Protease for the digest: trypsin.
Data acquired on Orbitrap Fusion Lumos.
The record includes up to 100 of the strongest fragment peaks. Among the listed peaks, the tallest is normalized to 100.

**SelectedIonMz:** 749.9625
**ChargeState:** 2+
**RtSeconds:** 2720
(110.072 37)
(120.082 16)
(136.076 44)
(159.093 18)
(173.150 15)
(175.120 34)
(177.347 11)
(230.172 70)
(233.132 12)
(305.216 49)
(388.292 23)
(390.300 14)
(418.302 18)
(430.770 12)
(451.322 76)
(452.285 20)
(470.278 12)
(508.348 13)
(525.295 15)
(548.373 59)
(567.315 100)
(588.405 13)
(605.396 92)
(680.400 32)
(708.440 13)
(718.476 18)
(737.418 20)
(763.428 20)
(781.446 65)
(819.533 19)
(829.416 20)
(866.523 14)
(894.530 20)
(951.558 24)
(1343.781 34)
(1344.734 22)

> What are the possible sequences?
(tmtpro)-FDITIGPK(tmtpro) (99%)

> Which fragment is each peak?
  451.322 y1
  548.373 y2
  605.396 y3
  718.476 y4
  819.533 y5
  452.285 b1
  567.315 b2
  680.400 b3
  781.446 b4
  894.530 b5
  951.558 b6
  763.428 b4-H2O
  120.082 imm(F)
  305.216 whole tag

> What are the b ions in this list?
b1, b2, b3, b4, b5 and b6.

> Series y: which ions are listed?
y1, y2, y3, y4 and y5.

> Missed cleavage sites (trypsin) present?
Count: 0.

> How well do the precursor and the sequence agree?
The error is +3.5 ppm, given a calculated m/z of 749.9599.